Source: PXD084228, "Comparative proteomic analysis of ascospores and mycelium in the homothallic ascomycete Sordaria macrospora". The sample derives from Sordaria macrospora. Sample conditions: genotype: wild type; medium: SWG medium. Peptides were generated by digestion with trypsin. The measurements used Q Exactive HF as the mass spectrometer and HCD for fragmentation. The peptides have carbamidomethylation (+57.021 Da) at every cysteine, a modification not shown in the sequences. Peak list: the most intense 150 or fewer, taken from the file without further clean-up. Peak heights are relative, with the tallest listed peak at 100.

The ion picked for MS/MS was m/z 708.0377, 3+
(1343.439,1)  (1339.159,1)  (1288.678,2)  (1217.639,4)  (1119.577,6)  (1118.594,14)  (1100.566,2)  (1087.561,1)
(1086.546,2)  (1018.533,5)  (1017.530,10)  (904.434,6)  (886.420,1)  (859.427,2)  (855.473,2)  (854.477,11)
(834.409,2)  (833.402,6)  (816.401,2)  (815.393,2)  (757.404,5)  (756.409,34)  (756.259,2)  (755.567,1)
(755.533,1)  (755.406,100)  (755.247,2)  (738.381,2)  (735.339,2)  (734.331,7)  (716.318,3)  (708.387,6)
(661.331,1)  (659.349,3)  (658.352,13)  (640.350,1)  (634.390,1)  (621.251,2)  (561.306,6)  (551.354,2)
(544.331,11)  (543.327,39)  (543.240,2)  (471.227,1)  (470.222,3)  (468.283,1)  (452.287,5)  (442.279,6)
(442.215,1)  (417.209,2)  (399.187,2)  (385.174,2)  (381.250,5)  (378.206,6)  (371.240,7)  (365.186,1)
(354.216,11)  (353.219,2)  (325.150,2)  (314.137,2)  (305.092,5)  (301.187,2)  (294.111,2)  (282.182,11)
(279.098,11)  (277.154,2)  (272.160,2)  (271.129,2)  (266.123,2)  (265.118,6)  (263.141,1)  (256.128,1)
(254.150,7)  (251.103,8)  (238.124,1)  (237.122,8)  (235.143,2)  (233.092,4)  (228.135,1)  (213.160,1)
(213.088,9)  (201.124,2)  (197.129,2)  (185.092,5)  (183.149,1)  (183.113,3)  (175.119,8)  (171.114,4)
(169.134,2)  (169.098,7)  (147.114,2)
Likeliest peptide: YDSSPALVAVTYVPDTAPVR at M+1
Estimated probability: 0.99
Modified residues: none
Molecular formula: C96H149N23O31
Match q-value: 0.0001
Source protein: Twinfilin (SMACR_05307, A0A8S8ZSN1)
Measured neutral mass: 2121.091 Da (M+1 peak)
Order not shown by the fragments: Y1-D2, S3-A6, P18-V19
Fragment ions:
m/z 175.119: y1
m/z 371.240: y3
m/z 442.279: y4
m/z 543.327: y5
m/z 658.352: y6
m/z 755.406: y7
m/z 378.206: y7²⁺
m/z 854.477: y8
m/z 1017.530: y9
m/z 1118.594: y10
m/z 1217.639: y11
m/z 1288.678: y12
m/z 279.098: b2
m/z 621.251: b6
m/z 734.331: b7
m/z 833.402: b8
m/z 904.434: b9
m/z 354.216: y3-NH3
m/z 640.350: y6-H2O
m/z 738.381: y7-NH3
m/z 1100.566: y10-H2O
m/z 716.318: b7-H2O
m/z 815.393: b8-H2O
m/z 886.420: b9-H2O
m/z 1086.546: b11-H2O
m/z 251.103: a2
m/z 169.098: int. PA
m/z 169.134: int. VP-CO
m/z 171.114: int. VA
m/z 183.113: int. VT-H2O
m/z 185.092: int. SP
m/z 197.129: int. VP
m/z 201.124: int. VT
m/z 213.088: int. PD
m/z 213.160: int. LV
m/z 235.143: int. YV-CO
m/z 237.122: int. TY-CO
m/z 254.150: int. AVT-H2O
m/z 256.128: int. SPA
m/z 263.141: int. YV
m/z 265.118: int. TY
m/z 272.160: int. AVT
m/z 282.182: int. PAL
m/z 314.137: int. PDT
m/z 381.250: int. PALV
m/z 385.174: int. PDTA
m/z 452.287: int. PALVA
m/z 551.354: int. PALVAV
m/z 238.124: int. TY-CO isotope
m/z 266.123: int. TY isotope
m/z 544.331: y5 isotope
m/z 735.339: b7 isotope
m/z 816.401: b8-H2O isotope
m/z 834.409: b8 isotope
m/z 855.473: y8 isotope
m/z 1018.533: y9 isotope